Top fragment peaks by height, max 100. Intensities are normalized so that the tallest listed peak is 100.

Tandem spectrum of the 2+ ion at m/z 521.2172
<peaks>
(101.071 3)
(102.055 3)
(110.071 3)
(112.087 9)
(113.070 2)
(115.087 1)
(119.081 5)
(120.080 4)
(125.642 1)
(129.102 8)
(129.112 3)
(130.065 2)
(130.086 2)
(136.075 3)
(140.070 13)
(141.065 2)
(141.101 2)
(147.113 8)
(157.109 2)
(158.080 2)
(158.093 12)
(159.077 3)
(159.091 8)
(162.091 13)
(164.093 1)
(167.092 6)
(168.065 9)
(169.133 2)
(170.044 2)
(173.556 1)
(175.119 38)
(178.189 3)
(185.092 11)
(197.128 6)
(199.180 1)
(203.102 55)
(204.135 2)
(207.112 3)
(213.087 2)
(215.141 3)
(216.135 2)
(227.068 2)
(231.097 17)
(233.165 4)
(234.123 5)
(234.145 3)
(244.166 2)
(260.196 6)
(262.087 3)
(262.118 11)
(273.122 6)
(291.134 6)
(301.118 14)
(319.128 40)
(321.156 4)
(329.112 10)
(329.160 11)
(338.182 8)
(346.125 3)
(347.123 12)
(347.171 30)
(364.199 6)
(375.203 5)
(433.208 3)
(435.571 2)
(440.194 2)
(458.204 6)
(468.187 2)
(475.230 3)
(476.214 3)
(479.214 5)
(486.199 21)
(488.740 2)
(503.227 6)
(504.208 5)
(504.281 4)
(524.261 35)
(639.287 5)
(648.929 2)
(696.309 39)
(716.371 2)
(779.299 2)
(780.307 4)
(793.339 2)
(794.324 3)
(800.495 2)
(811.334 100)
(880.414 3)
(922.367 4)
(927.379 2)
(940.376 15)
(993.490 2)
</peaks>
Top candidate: TEDGDWYR
Estimated probability: 99%
Mods: none
Chemical formula: C45H60N12O17
Calculated mass: 1040.4199 Da
Mass error: -0.1 ppm
Bond coverage: 7 of 7
Order taken from the database: none
Identified fragments: 102.055 E immonium, 112.087 R-NH3 immonium, 129.112 R immonium, 136.075 Y immonium, 157.109 y1-H2O, 158.093 y1-NH3, 159.091 W immonium, 175.119 y1, 203.102 a2, 213.087 b2-H2O, 231.097 b2, 321.156 y2-NH3, 338.182 y2, 346.125 b3, 524.261 y3, 639.287 y4, 696.309 y5, 811.334 y6, 922.367 y7-H2O, 940.376 y7

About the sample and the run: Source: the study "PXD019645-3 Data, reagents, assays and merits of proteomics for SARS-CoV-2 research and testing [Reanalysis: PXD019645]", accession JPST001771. Sample conditions: material: cells. Proteins were proteolysed with trypsin. Instrument for these spectra: Orbitrap Fusion Lumos.